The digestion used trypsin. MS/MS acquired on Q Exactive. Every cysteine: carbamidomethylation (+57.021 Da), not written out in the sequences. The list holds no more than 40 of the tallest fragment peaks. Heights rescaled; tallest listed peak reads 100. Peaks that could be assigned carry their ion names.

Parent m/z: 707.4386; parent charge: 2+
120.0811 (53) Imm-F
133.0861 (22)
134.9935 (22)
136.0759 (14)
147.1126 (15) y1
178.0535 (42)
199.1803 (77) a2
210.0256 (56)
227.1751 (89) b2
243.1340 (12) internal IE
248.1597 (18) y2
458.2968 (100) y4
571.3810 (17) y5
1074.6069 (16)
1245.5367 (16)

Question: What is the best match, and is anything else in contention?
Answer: ILIFNIEIPITK 0.99

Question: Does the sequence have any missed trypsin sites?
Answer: No.